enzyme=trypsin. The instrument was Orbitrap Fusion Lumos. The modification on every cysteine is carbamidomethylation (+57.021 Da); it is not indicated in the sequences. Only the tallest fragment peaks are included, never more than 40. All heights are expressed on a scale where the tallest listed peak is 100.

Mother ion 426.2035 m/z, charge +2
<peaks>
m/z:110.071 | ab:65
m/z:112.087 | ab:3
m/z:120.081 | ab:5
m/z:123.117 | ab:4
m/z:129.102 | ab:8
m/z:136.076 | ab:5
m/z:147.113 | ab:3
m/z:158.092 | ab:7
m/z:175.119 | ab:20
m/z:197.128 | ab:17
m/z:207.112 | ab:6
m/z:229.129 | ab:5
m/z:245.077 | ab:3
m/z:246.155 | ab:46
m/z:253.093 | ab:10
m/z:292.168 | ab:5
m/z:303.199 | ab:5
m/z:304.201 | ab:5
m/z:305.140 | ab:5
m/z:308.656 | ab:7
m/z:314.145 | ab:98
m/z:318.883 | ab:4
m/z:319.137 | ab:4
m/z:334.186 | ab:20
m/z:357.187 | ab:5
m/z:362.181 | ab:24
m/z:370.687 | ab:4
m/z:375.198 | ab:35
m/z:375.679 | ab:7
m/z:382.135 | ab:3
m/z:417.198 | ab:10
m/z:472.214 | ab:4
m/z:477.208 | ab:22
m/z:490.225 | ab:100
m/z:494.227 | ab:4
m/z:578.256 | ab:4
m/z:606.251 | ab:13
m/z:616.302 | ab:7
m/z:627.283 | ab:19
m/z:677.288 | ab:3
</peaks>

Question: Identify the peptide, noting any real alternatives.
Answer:
1) [Gln->pyro-Glu]-QLHDEAR (99%)

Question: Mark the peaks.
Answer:
m/z 175.12: y1 +R
m/z 246.16: y2 +A
m/z 375.20: y3 +E
m/z 490.23: y4 +D
m/z 627.28: y5 +H
m/z 314.15: y5^2+
m/z 370.69: y6^2+ +L
m/z 362.18: b3 +[Gln->pyro-Glu]-QLH
m/z 477.21: b4 +D
m/z 606.25: b5 +E
m/z 677.29: b6 +A
m/z 158.09: y1-NH3
m/z 229.13: y2-NH3
m/z 357.19: y3-H2O
m/z 472.21: y4-H2O
m/z 305.14: y5-H2O^2+
m/z 207.11: b2-H2O
m/z 197.13: a2
m/z 334.19: a3
m/z 578.26: a5
m/z 417.20: p-H2O^2+
m/z 245.08: int. DE
m/z 253.09: int. HD
m/z 382.14: int. HDE
m/z 110.07: imm. H
m/z 112.09: imm. R-NH3

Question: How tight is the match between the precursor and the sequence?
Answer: The expected m/z is 426.2039, making the error -1.0 ppm.